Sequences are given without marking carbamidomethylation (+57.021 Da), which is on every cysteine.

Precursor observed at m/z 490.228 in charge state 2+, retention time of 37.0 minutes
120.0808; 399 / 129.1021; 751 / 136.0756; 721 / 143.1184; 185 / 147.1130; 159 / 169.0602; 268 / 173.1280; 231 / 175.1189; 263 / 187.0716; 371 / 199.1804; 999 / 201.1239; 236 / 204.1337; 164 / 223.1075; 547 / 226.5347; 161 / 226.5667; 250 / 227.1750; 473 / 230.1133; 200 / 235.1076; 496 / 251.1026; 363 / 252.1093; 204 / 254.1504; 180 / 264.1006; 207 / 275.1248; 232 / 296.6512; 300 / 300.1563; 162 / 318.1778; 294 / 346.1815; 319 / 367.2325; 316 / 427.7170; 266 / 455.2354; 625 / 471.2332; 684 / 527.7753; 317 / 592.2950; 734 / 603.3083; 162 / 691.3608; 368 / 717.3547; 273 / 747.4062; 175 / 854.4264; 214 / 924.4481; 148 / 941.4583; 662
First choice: DFNGIEER, probability 0.70
Observed mass: 978.441 Da
Peak annotations:
120.0808; 399 "Imm-F" / 129.1021; 751 "?" / 136.0756; 721 "?" / 143.1184; 185 "?" / 147.1130; 159 "?" / 169.0602; 268 "?" / 173.1280; 231 "?" / 175.1189; 263 "y(1)" / 187.0716; 371 "?" / 199.1804; 999 "?" / 201.1239; 236 "?" / 204.1337; 164 "?" / 223.1075; 547 "?" / 226.5347; 161 "?" / 226.5667; 250 "?" / 227.1750; 473 "?" / 230.1133; 200 "?" / 235.1076; 496 "a(2)" / 251.1026; 363 "?" / 252.1093; 204 "?" / 254.1504; 180 "?" / 264.1006; 207 "?" / 275.1248; 232 "?" / 296.6512; 300 "?" / 300.1563; 162 "?" / 318.1778; 294 "?" / 346.1815; 319 "?" / 367.2325; 316 "?" / 427.7170; 266 "?" / 455.2354; 625 "?" / 471.2332; 684 "?" / 527.7753; 317 "?" / 592.2950; 734 "?" / 603.3083; 162 "y(5)" / 691.3608; 368 "?" / 717.3547; 273 "y(6)" / 747.4062; 175 "?" / 854.4264; 214 "?" / 924.4481; 148 "?" / 941.4583; 662 "?"

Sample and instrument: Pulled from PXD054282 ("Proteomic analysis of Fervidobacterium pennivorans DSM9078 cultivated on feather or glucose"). The sample material stems from Fervidobacterium pennivorans DSM 9078. Sample details: strain: DSM 9078; genome: CP003260. Digest: trypsin. What were the spectra measured on? Orbitrap Exploris 480.